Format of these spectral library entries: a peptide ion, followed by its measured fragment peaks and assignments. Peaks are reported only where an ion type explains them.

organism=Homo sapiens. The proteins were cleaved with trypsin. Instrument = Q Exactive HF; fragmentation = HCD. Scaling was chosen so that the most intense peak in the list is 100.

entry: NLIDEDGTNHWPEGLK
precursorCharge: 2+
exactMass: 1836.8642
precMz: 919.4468
mzs: [129.103, 130.086, 147.113, 159.091, 200.140, 216.098, 228.135, 317.219, 341.220, 543.316, 729.394, 749.331, 805.880, 846.392, 866.458, 910.435, 910.923, 980.496, 1109.489, 1138.564, 1253.585, 1295.566, 1382.644, 1479.656, 1480.655, 1497.665, 1593.723, 1610.758]
intensities: [36, 16, 30, 15, 100, 14, 86, 17, 31, 82, 36, 16, 28, 11, 14, 18, 29, 11, 18, 33, 22, 23, 19, 11, 15, 66, 12, 28]
label: ["y1-H2O", "y1-NH3", "y1", "imm(W)", "a2", "int TN", "b2", "y3", "b3", "y5", "y6", "y13^2", "y14^2", "b15^2", "y7", "precursor-H2O^2", "precursor-NH3^2", "y8", "b10", "y10", "y11", "b11", "y12", "y13-H2O", "y13-NH3", "y13", "y14-NH3", "y14"]
Confidence: high

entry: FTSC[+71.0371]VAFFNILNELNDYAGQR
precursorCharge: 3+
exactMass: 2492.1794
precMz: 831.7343
mzs: [175.119, 200.140, 221.128, 226.082, 228.135, 244.094, 249.123, 262.118, 357.177, 360.200, 409.185, 431.236, 480.226, 594.299, 662.294, 680.304, 709.327, 806.349, 809.367, 823.367, 827.378, 936.454, 1048.479, 1065.500, 1071.470, 1088.485, 1162.513, 1179.540, 1201.575, 1275.597, 1292.625]
intensities: [17, 7, 9, 7, 14, 11, 8, 19, 13, 24, 11, 24, 6, 50, 8, 12, 33, 10, 11, 93, 15, 63, 7, 31, 8, 17, 25, 100, 13, 16, 40]
label: ["y1", "int NI-CO", "a2", "int NE-H2O", "int NI", "int NE", "b2", "int FN", "int LNE", "y3", "int FFN", "y4", "int AFFN", "y5", "b6-H2O", "b6", "y6", "y7-NH3", "b7-H2O", "y7", "b7", "y8", "y9-NH3", "y9", "b9-NH3", "b9", "y10-NH3", "y10", "b10", "y11-NH3", "y11"]
Confidence: high

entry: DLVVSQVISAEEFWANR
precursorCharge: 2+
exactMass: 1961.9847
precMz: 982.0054
mzs: [175.119, 200.139, 201.124, 216.099, 228.135, 229.118, 289.164, 297.157, 315.167, 328.188, 360.199, 414.238, 427.255, 514.295, 546.282, 624.336, 642.347, 693.348, 741.418, 822.388, 951.431, 973.009, 1022.464, 1109.500, 1204.586, 1222.588, 1321.655, 1449.719, 1536.750, 1635.816]
intensities: [17, 17, 25, 10, 9, 66, 11, 6, 15, 68, 13, 8, 21, 6, 13, 10, 13, 21, 24, 17, 27, 6, 32, 83, 6, 100, 44, 18, 57, 21]
label: ["y1", "int QV-CO", "a2", "int SQ", "int QV", "b2", "y2", "int VSQ-H2O", "int VSQ", "b3", "y3", "int VVSQ", "b4", "b5", "y4", "b6-H2O", "b6", "y5", "b7", "y6", "y7", "precursor-H2O^2", "y8", "y9", "y10-H2O", "y10", "y11", "y12", "y13", "y14"]
Confidence: high

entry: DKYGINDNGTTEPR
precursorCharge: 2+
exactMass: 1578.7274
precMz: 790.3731
mzs: [136.075, 175.119, 226.118, 244.130, 272.172, 389.182, 407.194, 577.296, 660.339, 732.860, 733.358, 774.378, 781.361, 781.867, 806.379, 1003.443, 1116.539, 1173.548, 1336.615]
intensities: [24, 76, 54, 43, 100, 24, 28, 17, 24, 19, 21, 57, 23, 43, 17, 95, 25, 98, 59]
label: ["imm(Y)", "y1", "b2-H2O", "b2", "y2", "b3-H2O", "b3", "b5", "y6", "y13^2", "y13^2 isotope", "y7", "precursor-H2O^2", "precursor-NH3^2", "b7", "y9", "y10", "y11", "y12"]
Confidence: high